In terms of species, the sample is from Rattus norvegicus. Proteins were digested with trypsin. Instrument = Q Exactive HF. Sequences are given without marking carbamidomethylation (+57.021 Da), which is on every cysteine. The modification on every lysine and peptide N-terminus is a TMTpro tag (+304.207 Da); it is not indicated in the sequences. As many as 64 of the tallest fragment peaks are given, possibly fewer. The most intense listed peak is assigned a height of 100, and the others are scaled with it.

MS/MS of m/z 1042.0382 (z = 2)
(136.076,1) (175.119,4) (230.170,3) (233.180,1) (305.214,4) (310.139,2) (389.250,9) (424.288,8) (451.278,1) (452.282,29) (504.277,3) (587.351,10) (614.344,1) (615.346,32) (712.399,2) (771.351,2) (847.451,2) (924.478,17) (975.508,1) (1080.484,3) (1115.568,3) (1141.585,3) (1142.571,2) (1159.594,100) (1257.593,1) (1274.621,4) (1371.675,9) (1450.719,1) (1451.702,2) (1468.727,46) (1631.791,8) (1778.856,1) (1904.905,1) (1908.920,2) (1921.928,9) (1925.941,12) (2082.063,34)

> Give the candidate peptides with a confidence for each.
FYPPDPSQLTEDITR (confidence 99%)

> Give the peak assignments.
- 136.08: immonium Y
- 175.12: y1
- 305.21: cleaved tag
- 310.14: internal PPD
- 389.25: y3
- 424.29: a1
- 452.28: b1
- 504.28: y4
- 587.35: a2
- 615.35: b2
- 712.40: b3
- 847.45: y7
- 924.48: b5
- 975.51: y8
- 1141.59: y10-H2O
- 1142.57: y10-NH3
- 1159.59: y10
- 1257.59: y11-NH3
- 1274.62: y11
- 1371.68: y12
- 1450.72: y13-H2O
- 1451.70: y13-NH3
- 1468.73: y13
- 1631.79: y14

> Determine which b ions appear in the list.
b1, b2, b3 and b5.

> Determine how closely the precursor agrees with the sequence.
Compared with the calculated m/z (1042.0370), the error amounts to +1.2 ppm.

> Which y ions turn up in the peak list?
y1, y3, y4, y7, y8, y10, y11, y12, y13 and y14.

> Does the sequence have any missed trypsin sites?
There are none.